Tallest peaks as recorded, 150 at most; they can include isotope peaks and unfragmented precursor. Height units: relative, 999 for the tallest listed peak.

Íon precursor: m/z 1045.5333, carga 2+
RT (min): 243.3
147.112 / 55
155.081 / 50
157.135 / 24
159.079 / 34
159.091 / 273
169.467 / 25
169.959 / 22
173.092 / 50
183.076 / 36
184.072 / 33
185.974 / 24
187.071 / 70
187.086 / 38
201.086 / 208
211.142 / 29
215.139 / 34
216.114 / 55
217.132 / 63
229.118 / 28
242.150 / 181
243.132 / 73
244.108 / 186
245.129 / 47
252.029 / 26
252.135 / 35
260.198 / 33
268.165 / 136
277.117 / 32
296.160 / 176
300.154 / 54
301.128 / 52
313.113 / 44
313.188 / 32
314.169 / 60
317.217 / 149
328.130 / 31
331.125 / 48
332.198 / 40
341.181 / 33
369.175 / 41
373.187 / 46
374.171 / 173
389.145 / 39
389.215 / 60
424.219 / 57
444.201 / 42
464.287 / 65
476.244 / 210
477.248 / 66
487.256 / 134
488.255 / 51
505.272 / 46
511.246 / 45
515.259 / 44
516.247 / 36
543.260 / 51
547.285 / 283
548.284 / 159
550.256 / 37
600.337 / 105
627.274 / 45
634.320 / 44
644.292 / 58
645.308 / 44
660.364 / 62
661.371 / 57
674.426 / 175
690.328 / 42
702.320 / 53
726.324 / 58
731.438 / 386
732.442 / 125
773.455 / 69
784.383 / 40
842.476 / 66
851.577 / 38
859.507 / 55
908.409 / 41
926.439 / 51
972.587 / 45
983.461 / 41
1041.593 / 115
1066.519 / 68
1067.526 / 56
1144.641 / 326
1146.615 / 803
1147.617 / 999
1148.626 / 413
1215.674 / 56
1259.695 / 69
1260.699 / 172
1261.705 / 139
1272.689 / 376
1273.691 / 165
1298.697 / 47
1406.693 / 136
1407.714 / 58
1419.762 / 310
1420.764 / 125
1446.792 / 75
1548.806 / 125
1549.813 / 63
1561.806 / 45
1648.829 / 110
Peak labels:
ion	m/z
y1 +K	147.112
y3 +GQ	332.198
y4 +G	389.215
y5 +S	476.244
y6 +A	547.285
y7 +L	660.364
y8 +L	773.455
y11 +PFE	1146.615
y12 +L	1259.695
b2 +EA	201.086
b3 +L	314.169
b6 +QSD	644.292
b2-H2O	183.076
b3-H2O	296.160
b4-H2O	424.219
b5-H2O	511.246
b6-NH3	627.274
b8-NH3	926.439
a2	173.092
internal QSD-H2O	313.113
internal ALQ	313.188
internal QSD	331.125
internal PFE	374.171
internal SDW	389.145
internal LPFE	487.256
internal PFELL	600.337
imm. W	159.091
y5 13C	477.248
y6 13C	548.284
y7 13C	661.371
y11 13C	1147.617
y11 13C2	1148.626
y12 13C	1260.699
y12 13C2	1261.705
Ranked matches:
1. EALQSDWLPFELLASGGQK with an M+1 precursor (very likely, 90%)
Modified residues: none
Monoisotopic mass: 2088.0528 Da
Organism: Homo sapiens
Neutral mass: 2089.052 Da (M+1 peak)
Residues the ladder does not order: E1-A2, Q4-D6, P9-E11, G17-Q18

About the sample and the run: Taxonomy: Homo sapiens. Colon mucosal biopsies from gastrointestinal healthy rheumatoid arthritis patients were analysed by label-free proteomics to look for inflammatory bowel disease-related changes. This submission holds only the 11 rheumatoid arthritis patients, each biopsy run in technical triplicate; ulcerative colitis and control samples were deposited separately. The sample: material: colon mucosa biopsy; clinical group: rheumatoid arthritis, gastrointestinal healthy; method: label-free LC-MS/MS, Q Exactive Plus, positive DDA. Cleaved with trypsin. Frag. method: HCD.